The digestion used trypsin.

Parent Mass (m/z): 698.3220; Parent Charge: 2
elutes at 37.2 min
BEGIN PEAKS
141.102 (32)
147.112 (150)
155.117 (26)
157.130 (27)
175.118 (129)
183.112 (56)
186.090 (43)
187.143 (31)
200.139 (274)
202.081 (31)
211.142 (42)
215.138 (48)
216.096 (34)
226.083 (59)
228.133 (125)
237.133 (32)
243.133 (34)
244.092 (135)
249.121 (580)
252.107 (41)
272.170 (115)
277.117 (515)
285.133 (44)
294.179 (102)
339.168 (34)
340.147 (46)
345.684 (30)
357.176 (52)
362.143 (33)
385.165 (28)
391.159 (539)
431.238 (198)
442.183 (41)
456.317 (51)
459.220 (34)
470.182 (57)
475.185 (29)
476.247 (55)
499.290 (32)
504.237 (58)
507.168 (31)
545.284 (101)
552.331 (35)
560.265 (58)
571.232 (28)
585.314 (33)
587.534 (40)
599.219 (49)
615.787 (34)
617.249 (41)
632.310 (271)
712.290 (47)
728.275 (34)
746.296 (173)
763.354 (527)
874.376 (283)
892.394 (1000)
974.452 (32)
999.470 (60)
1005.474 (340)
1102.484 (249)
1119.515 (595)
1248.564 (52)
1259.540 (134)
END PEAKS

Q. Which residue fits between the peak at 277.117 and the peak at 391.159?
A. That is a gap of 114.042, so it matches asparagine (N) (residue mass 114.043).

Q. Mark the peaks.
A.
147.112  y1
294.179  y2
431.238  y3
545.284  y4
632.310  y5
763.354  y6
892.394  y7
1005.474  y8
1119.515  y9
560.265  y9 2+
1248.564  y10
277.117  b2
391.159  b3
504.237  b4
874.376  y7-H2O
1102.484  y9-NH3
615.787  y10-H2O 2+
249.121  a2
476.247  a4
200.139  internal NI-CO
202.081  internal SN
215.138  internal IE-CO
216.096  internal EN-CO
228.133  internal NI
243.133  internal IE
244.092  internal EN
252.107  internal NH
285.133  internal HF
357.176  internal ENI
470.182  internal MSNH

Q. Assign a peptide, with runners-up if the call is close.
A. FENIEMSNHFK (99%)

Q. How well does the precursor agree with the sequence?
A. Against the calculated m/z of 698.3217, the error is +0.4 ppm.